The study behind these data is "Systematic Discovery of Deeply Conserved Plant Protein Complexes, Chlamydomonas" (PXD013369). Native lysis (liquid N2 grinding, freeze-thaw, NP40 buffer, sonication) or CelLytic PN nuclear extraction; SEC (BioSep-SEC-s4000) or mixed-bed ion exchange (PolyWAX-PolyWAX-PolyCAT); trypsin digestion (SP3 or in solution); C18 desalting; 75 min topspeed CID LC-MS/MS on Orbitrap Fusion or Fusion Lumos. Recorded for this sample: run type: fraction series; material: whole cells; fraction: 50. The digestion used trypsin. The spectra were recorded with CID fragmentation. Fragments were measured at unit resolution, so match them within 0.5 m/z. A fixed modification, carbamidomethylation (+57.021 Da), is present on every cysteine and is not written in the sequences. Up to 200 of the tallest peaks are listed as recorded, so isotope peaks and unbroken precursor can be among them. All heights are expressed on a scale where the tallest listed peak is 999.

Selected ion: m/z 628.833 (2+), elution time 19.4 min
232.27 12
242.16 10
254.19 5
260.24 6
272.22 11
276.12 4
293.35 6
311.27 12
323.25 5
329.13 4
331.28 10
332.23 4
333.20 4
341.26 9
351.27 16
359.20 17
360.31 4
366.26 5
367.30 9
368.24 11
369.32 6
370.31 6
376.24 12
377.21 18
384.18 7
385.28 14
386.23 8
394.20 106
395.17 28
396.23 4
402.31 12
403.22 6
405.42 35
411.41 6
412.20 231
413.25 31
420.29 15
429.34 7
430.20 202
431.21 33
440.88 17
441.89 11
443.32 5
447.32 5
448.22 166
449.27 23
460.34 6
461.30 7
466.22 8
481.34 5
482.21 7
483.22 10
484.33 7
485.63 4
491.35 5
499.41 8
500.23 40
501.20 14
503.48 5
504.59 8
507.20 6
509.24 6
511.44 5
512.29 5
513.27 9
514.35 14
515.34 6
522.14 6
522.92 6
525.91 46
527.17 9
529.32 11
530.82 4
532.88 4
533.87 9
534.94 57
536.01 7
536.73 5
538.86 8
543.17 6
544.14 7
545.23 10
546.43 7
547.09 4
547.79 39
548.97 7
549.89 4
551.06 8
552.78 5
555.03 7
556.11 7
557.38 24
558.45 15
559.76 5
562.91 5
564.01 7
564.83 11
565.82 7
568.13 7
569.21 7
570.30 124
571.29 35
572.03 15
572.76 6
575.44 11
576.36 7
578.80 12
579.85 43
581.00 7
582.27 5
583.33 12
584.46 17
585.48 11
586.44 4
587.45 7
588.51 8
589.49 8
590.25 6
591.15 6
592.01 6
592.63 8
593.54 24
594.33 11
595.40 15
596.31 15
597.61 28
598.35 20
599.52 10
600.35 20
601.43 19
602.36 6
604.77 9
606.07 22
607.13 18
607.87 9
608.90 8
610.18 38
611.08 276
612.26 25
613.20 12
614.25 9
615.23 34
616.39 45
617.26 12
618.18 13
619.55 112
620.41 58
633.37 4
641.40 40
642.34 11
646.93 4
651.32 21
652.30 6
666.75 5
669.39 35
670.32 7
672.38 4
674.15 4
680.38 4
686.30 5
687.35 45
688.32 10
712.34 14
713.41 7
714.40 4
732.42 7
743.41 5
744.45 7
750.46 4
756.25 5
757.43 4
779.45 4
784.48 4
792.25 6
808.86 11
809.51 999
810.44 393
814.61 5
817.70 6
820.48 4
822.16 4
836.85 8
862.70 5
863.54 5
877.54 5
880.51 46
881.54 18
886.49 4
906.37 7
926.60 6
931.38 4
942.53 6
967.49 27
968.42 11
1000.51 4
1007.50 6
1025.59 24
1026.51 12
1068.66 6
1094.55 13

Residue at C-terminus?
R, that is, arginine.

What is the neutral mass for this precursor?
1255.651 Da, obtained as 2 × (m/z − 1.00728).

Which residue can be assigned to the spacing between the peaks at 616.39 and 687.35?
For a gap of 70.96, the match is alanine (A), with residue mass 71.04.

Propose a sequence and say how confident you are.
STTSAPAAPAAVGR, confident

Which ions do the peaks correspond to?
405.42 y9++, 430.20 b5-H2O+, 448.22 b5+, 449.27 b5+ M+1, 534.94 y12++, 570.30 y6+, 571.29 y6+ M+1, 598.35 b7-H2O+, 599.52 b7-H2O+ M+1, 616.39 b7+, 617.26 b7+ M+1, 619.55 parent-H2O++, 641.40 y7+, 642.34 y7+ M+1, 669.39 b8-H2O+, 670.32 b8-H2O+ M+1, 687.35 b8+, 688.32 b8+ M+1, 809.51 y9+, 810.44 y9+ M+1, 880.51 y10+, 881.54 y10+ M+1, 967.49 y11+, 968.42 y11+ M+1, 1025.59 b12+, 1026.51 b12+ M+1

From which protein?
Thioredoxin domain-containing protein (CHLRE_06g282651v5, A0A2K3DPS9), residues 43 to 56.

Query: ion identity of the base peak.
For m/z 809.51, the assignment is y9+: the last 9 residues (PAAPAAVGR), charge 1+.